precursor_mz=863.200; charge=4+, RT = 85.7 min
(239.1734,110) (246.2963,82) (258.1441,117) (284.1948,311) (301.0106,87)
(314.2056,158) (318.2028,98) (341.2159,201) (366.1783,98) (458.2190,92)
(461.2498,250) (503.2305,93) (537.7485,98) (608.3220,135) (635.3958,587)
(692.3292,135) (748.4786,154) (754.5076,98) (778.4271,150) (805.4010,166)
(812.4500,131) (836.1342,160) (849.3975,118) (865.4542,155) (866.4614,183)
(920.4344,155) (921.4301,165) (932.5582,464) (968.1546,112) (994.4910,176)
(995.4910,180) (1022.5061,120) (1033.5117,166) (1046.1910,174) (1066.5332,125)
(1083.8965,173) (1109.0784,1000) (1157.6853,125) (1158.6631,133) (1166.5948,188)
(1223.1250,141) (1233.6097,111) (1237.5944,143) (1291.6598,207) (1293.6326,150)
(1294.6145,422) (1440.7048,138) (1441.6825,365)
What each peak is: internal VIA = 284.1948 | b3 = 314.2056 | y5^2 = 318.2028 | internal HID = 366.1783 | internal HHID = 503.2305 | b11-18^2 = 608.3220 | y5 = 635.3958 | y6 = 748.4786 | y13^2 = 812.4500 | y8 = 932.5582 | y25^3 = 1022.5061 | y26^3 = 1046.1910 | y27^3 = 1083.8965 | y18^2 = 1109.0784 | y10 = 1157.6853 | y19^2 = 1166.5948 | y20^2 = 1223.1250 | b11 = 1233.6097 | y21^2 = 1291.6598
First choice: TVIAFQAHHIDPAFYDRFYPQPSLPLIHR, fairly confident
Molecular formula: C164H237N43O40; Monoisotopic mass: 3448.7833 Da; Intensity explained: 49%; Backbone bonds with an ion: 12 of 28; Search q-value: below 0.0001; Protein match: Uncharacterized protein (NITMOv2_0519, A0A0K2G7Q4); Species: Nitrospira moscoviensis; Order not shown by the fragments: T1-V2, F5-H8, P12-D16, R17-Y19, P20-Q21, P22-S23, P25-R29

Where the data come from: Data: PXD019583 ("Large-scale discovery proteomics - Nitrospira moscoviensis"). The sample is from Nitrospira moscoviensis. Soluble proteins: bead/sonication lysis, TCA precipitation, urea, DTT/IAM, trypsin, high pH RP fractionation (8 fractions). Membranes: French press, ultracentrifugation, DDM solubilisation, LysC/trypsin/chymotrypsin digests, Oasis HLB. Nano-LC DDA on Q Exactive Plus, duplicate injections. Sample details: run type: fraction series; strain: M-1; genome: NZ_CP011801.1; material: cells; medium: NOB mineral salts medium with nitrite; setting: membrane bioreactor, steady state; extract: soluble protein fraction, high pH reversed-phase fractionated; fraction: high pH fraction 8. Proteins were digested with trypsin.